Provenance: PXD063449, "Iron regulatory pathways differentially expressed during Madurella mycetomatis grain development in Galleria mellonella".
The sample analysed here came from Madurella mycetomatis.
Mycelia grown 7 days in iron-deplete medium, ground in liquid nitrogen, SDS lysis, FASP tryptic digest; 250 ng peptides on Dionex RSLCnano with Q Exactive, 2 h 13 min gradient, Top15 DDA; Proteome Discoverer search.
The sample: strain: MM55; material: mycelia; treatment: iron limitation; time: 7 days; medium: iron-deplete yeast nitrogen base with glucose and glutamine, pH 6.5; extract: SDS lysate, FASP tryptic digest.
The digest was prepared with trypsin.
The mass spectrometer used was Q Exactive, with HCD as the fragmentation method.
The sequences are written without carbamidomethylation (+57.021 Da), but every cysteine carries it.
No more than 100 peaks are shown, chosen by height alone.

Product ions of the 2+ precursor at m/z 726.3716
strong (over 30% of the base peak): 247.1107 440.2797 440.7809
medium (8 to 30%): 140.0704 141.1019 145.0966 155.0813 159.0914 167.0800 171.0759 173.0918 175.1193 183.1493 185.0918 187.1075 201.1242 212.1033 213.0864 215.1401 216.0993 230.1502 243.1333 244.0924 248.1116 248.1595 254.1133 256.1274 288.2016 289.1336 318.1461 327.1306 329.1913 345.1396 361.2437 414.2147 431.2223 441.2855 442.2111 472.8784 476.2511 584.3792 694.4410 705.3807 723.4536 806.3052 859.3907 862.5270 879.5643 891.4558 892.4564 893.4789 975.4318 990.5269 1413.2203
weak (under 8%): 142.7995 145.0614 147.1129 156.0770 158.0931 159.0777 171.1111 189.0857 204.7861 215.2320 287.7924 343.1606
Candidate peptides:
#1 TSTTAVWTNELTK [almost certain, 99%]
Modifications: none
Theoretical neutral mass: 1450.7304 Da
Precursor mass error: -1.2 ppm
Intensity explained: 18%
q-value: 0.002
Species: Madurella mycetomatis
Precursor neutral mass: 1450.729 Da
Specificity: one end was not made by the enzyme
Order taken from the database: T1-S2, T3-A5, T8-E10
Peak assignments: y1 at 147.1129 | y2 at 248.1595 | y3 at 361.2437 | y6 at 705.3807 | y7 at 891.4558 | y8 at 990.5269 | b2 at 189.0857 | y2-H2O at 230.1502 | b2-H2O at 171.0759 | immonium W at 159.0914 | y7 isotope at 892.4564